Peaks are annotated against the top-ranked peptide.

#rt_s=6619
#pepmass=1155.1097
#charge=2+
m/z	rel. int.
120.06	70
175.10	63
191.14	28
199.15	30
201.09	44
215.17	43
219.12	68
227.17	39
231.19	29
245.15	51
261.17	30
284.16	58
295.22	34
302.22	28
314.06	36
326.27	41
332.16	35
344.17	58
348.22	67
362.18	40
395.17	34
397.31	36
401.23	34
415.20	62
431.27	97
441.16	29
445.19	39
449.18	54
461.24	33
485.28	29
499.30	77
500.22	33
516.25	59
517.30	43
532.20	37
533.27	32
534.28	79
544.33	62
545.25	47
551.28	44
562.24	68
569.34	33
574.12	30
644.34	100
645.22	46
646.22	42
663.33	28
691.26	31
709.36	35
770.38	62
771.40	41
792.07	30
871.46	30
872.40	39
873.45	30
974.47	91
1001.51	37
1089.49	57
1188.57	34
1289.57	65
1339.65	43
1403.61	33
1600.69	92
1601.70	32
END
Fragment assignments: 175.10 y1; 191.14 a2; 201.09 b2-H2O; 219.12 b2; 348.22 b3; 449.18 b4; 534.28 a5; 562.24 b5; 644.34 y6; 645.22 y6 isotope; 691.26 b6-H2O; 709.36 b6; 873.45 y8; 974.47 y9; 1089.49 y10; 1188.57 y11; 1289.57 y12; 1600.69 y15; 1601.70 y15 isotope
Proposed peptide: FAETLFPTITVDTNDVGITVR 99%
Mods: none
Chemical formula: C104H165N25O34
Precursor error: +4.2 ppm
Intensity explained: 36%
Measured neutral mass: 2308.205 Da
Residues whose order the peaks leave open: F1-A2, P7-I9, N14-D15, V16-V20

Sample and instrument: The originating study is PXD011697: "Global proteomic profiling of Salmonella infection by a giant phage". The sample was obtained from Salmonella phage SPN3US. Experimental condition: material: cells; medium: M9CA medium with glucose. Proteins were subjected to digestion with trypsin. The spectra were recorded on Orbitrap Fusion Lumos. Expect fragment mass errors of up to 0.5 m/z.